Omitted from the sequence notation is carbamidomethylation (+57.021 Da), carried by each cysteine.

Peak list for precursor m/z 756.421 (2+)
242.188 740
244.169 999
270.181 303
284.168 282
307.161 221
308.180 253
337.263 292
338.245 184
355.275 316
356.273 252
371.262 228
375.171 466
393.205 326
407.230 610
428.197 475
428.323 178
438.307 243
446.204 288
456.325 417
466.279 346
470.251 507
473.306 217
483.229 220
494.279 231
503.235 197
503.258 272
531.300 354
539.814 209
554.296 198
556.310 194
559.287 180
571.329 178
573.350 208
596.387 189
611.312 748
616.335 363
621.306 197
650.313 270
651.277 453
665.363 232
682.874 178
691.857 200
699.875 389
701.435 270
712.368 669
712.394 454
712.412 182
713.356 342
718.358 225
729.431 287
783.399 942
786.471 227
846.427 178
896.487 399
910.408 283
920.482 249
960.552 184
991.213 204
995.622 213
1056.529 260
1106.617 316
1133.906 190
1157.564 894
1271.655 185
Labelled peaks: 244.169 y2, 407.230 y3, 554.296 y4, 611.312 y5, 712.368 y6, 783.399 y7, 896.487 y8, 1056.529 y9, 1157.564 y10, 699.875 y12++, 242.188 b2, 355.275 b3, 456.325 b4, 729.431 b6, 337.263 b3-H2O, 338.245 b3-NH3, 438.307 b4-H2O, 712.412 b6-NH3, 428.323 a4, 701.435 a6, 375.171 int(LTC), 446.204 int(TCLA)
Proposed sequence: LKLTCLATGFYPK
Match confidence: 0.99
Formula: C71H114N16O18S
Cleavages seen: 11 of 12
Measured neutral mass: 1510.827 Da
Order not shown by the fragments: P12-K13

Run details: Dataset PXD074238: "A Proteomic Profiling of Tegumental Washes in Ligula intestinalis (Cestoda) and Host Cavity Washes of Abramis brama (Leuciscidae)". Experimental condition: extract: PBS wash with protease inhibitors. Peptides were produced with trypsin as the protease. Spectra were acquired on timsTOF Pro.